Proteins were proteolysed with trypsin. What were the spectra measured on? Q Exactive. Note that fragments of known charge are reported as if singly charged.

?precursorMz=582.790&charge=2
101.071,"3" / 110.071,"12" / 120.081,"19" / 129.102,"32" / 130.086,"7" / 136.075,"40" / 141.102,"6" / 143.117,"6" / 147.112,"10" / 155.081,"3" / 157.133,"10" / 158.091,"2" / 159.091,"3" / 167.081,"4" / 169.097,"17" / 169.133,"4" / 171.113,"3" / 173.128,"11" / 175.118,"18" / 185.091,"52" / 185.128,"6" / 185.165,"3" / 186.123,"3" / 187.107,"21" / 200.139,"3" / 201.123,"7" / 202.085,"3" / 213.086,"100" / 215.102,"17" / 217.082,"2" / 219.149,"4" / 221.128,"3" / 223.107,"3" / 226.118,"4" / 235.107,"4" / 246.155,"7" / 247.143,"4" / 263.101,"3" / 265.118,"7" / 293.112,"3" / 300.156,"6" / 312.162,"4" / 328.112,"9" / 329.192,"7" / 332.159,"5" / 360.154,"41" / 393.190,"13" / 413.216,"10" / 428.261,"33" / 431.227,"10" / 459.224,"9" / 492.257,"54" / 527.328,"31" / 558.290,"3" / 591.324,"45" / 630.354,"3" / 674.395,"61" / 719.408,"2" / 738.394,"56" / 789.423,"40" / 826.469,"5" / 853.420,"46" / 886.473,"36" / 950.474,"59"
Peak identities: 674.395 = y6-CH4SO; 950.474 = y8; 738.394 = y6; 492.257 = y4; 853.420 = y7; 591.324 = y5; 360.154 = int. PDF; 789.423 = y7-CH4SO; 886.473 = y8-CH4SO; 428.261 = y4-CH4SO; 527.328 = y5-CH4SO; 187.107 = a2; 120.081 = imm. F; 175.118 = y1; 215.102 = b2; 393.190 = y3; 459.224 = int. PDFV; 328.112 = int. DPD; 329.192 = y3-CH4SO; 246.155 = y2; 558.290 = int. PDFVV; 158.091 = y1-NH3
Candidate: VDPDFVVM[Oxidation]AR
ID confidence: almost certain, 99%
Chemical formula: C51H81N13O16S
Calculated monoisotopic mass: 1163.5645 Da
Share of listed intensity explained: 59%
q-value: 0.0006
Precursor neutral mass: 1163.565 Da